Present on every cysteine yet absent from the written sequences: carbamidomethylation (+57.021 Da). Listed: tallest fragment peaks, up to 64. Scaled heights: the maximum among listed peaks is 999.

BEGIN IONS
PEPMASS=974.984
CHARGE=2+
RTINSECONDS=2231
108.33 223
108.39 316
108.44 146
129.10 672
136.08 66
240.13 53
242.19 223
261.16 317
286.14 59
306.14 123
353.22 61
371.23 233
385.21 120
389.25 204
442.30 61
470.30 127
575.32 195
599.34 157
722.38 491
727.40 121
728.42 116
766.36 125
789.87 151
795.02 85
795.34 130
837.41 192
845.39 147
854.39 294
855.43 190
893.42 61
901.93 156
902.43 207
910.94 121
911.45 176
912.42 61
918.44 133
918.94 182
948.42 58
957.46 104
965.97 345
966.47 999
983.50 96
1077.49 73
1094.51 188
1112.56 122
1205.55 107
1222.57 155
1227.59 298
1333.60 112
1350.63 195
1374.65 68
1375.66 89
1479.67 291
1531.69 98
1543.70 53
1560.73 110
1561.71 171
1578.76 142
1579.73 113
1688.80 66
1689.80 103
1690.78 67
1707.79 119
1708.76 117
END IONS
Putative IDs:
#1 LKEVEQQQEDFGEKNK: 99%
Modifications: none; Calculated monoisotopic mass: 1947.9538 Da; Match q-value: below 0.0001; Measured neutral mass: 1947.953 Da
Marked peaks: y2 at 261.16, y3 at 389.25, y5 at 575.32, y6 at 722.38, y7 at 837.41, y9 at 1094.51, y10 at 1222.57, y11 at 1350.63, y12 at 1479.67, y13 at 1578.76, y13 2+ at 789.87, y14 at 1707.79, y14 2+ at 854.39, y15 2+ at 918.44, b2 at 242.19, b3 at 371.23, b4 at 470.30, b5 at 599.34, b6 at 727.40, b8 at 983.50, b9 at 1112.56, b10 at 1227.59, b11 at 1374.65, b13 at 1560.73, b14 at 1688.80, b15 2+ at 901.93, y1-H2O at 129.10, y9-NH3 at 1077.49, y10-NH3 at 1205.55, y11-NH3 at 1333.60, y13-NH3 at 1561.71, y14-NH3 at 1690.78, y14-H2O 2+ at 845.39, b3-H2O at 353.22, b13-NH3 at 1543.70, b15-NH3 2+ at 893.42, precursor-H2O 2+ at 965.97, b15 2+ isotope at 902.43, y15 2+ isotope at 918.94, b11 isotope at 1375.66, b14 isotope at 1689.80

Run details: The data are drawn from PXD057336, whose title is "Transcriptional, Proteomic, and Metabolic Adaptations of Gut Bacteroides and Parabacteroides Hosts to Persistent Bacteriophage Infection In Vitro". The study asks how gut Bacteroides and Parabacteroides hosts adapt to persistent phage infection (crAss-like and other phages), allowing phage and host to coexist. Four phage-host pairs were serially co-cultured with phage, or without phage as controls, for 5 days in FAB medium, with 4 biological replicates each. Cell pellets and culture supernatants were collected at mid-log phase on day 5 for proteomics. Pellets and lyophilized supernatants were lysed in SDS/TEAB, reduced with DTT, alkylated with IAA and trypsin-digested on S-Trap columns. 1D nanoLC-MS/MS ran on a 75 cm C18 column with a 140 min gradient on an Orbitrap Exploris 480, top-15 DDA. Protease used: trypsin. Fragmentation: HCD; instrument: Orbitrap Exploris 480.